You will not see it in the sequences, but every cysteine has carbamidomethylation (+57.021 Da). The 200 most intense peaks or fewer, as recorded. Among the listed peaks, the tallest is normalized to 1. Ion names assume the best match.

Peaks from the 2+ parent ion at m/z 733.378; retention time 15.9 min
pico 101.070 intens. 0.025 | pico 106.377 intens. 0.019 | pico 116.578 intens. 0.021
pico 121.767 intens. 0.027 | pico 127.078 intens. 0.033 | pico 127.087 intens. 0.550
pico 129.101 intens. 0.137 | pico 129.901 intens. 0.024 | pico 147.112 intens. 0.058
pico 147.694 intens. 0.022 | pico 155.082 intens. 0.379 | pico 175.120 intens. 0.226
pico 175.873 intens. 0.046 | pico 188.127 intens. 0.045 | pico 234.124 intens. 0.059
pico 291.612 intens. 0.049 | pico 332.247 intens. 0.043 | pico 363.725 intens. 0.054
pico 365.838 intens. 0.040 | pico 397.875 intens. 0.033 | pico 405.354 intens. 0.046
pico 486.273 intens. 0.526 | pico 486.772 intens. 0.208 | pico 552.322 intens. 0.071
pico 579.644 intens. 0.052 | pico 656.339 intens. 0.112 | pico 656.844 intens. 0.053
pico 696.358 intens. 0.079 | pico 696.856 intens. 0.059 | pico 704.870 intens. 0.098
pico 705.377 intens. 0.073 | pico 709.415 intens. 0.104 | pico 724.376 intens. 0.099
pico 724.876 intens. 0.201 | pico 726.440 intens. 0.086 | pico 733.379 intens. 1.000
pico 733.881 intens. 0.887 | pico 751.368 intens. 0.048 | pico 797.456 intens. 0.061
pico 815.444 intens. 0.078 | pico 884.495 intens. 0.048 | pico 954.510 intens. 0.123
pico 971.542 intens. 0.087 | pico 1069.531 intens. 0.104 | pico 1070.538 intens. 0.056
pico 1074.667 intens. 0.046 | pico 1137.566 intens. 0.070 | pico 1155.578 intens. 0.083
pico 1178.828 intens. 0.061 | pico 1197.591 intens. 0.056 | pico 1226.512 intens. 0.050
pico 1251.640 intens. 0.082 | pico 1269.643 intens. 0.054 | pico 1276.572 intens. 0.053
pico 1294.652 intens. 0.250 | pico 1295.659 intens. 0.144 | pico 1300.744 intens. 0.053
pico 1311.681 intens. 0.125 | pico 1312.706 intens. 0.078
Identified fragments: 101.070 immonium Q; 127.087 a2; 155.082 b2; 175.120 y1; 234.124 b3-18; 486.273 y9^2; 486.772 y9^2 13C; 656.339 y12^2; 656.844 y12^2 13C; 696.358 y13-17^2; 696.856 y13-17^2 13C; 704.870 y13^2; 705.377 y13^2 13C; 709.415 y6-17; 724.376 precursor-18^2; 726.440 y6; 733.379 precursor^2; 733.881 precursor^2 13C; 954.510 y9-17; 971.542 y9; 1069.531 y10-17; 1070.538 y10-17 13C; 1197.591 y11-17; 1294.652 y12-17; 1295.659 y12-17 13C; 1311.681 y12
Putative peptide: GPPQDSSAPLQGRR
ID confidence: 90%
Competing matches: -
Mods: none; Elemental formula: C60H100N22O21; Monoisotopic mass: 1464.7433 Da; Share of listed intensity explained: 75%; Stretches of unproven order: P3-D5, S6-A8, P9-R13

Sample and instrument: Sample details: run type: standard. The fragments were produced by HCD. No biological sample was used; the peptides were synthesised.